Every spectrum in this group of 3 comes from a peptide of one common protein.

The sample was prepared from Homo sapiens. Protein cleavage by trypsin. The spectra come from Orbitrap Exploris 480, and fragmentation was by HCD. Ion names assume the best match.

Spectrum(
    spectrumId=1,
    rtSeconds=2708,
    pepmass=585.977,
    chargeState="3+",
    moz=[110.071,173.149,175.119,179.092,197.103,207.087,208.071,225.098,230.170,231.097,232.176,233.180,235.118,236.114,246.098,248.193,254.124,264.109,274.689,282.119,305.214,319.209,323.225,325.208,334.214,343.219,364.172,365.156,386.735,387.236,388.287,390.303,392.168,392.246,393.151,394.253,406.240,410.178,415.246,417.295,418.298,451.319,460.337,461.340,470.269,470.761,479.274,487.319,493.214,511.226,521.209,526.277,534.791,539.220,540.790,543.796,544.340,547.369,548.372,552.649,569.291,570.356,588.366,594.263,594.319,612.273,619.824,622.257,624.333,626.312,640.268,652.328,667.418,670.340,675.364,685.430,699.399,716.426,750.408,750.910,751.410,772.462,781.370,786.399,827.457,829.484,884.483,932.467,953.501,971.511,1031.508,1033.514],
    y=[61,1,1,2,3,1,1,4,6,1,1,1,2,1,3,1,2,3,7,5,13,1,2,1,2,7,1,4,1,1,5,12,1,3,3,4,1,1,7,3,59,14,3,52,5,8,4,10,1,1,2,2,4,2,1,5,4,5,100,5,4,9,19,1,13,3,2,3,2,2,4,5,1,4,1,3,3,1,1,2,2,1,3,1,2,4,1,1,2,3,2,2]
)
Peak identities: 548.372 = y2; 110.071 = imm H; 418.298 = b1; 451.319 = y1; 594.319 = y8(2+); 305.214 = cleaved tag; 390.303 = a1; 470.761 = y6-NH3(2+); 415.246 = y5(2+); 274.689 = y2(2+); 343.219 = y3(2+); 543.796 = y7(2+); 470.269 = y6-H2O(2+); 282.119 = int GSH; 652.328 = b3-H2O; 829.484 = y5; 670.340 = b3; 569.291 = b2; 479.274 = y6(2+); 534.791 = y7-H2O(2+); 225.098 = int SH; 685.430 = y3; 197.103 = int SH-CO; 264.109 = int GSH-H2O; 781.370 = b4-H2O; 235.118 = int HP; 772.462 = y4; 386.735 = y4(2+); 410.178 = int QGSH; 231.097 = int TE; 406.240 = y5-H2O(2+); 207.087 = int SH-H2O; 667.418 = y3-H2O
Possible identities:
  (+304.21)-LC(+47.98)TEQGSHPK(+304.21) (confidence 0.90)

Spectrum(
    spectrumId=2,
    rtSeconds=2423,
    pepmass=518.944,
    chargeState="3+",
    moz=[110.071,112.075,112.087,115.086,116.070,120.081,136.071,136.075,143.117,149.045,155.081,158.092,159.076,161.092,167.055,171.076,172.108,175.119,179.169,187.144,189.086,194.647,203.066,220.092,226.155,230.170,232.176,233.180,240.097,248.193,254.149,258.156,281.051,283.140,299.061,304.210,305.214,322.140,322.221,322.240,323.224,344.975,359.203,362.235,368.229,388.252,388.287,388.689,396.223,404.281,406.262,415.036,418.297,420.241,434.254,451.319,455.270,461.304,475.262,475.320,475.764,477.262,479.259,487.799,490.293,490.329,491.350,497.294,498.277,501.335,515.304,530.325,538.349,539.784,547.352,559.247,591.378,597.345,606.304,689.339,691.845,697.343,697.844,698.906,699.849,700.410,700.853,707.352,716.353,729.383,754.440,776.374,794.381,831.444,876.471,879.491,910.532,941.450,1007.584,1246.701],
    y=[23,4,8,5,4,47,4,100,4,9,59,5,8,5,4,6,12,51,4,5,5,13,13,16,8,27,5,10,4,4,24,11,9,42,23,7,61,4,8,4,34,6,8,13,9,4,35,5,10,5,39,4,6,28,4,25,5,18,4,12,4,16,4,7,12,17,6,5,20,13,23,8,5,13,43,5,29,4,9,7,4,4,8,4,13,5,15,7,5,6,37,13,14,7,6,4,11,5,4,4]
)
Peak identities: 305.214 = cleaved tag; 175.119 = y1; 120.081 = imm F; 515.304 = y4; 498.277 = y4-NH3; 477.262 = b2; 794.381 = b5; 539.784 = y9(2+); 776.374 = b5-H2O; 362.235 = b1; 258.156 = y4(2+); 606.304 = b3; 112.087 = imm R-NH3; 831.444 = y7-NH3; 689.339 = b4-H2O; 707.352 = b4; 158.092 = y1-NH3; 941.450 = b6; 497.294 = y4-H2O; 597.345 = y5-NH3; 475.764 = y8(2+) iso1; 475.262 = y8(2+)
Possible identities:
  (+304.21)-GN(+0.98)ETSFVPSRR (confidence 0.99)

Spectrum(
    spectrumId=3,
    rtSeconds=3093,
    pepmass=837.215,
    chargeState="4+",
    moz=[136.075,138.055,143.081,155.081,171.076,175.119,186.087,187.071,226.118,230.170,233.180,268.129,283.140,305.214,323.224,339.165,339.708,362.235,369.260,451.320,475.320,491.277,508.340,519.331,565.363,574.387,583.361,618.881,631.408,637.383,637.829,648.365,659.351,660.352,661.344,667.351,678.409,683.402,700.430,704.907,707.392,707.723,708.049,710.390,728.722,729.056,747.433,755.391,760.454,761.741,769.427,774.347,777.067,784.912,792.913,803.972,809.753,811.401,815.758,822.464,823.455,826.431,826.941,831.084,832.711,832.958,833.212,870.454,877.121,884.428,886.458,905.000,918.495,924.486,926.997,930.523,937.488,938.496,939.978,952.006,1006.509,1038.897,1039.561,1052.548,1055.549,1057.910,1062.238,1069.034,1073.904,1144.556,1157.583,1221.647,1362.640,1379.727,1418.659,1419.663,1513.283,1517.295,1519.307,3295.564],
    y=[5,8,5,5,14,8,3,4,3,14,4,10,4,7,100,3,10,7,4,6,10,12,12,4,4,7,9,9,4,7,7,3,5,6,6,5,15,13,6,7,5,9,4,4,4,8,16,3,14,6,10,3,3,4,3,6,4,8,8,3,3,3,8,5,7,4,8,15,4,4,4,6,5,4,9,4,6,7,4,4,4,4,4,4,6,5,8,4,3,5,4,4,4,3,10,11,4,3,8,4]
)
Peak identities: 747.433 = b8(2+); 870.454 = y13(2+); 683.402 = b7(2+); 769.427 = y11(2+); 618.881 = b6(2+); 926.997 = y14(2+); 583.361 = b5(2+); 826.941 = y12(2+); 833.212 = precursor-NH3(4+) iso1; 305.214 = cleaved tag; 704.907 = y10(2+); 832.711 = precursor-H2O(4+); 1055.549 = y16(2+); 905.000 = b11(2+); 451.320 = y1; 803.972 = b9(2+); 369.260 = b1(2+); 832.958 = precursor-NH3(4+); 519.331 = b4(2+); 648.365 = y9(2+)
Possible identities:
  (+304.21)-K(+304.21)ATQQAEQLSN(+0.98)ELATERSTAQK(+304.21) (confidence 0.99)

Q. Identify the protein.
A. Myosin-11 (MYH11, P35749).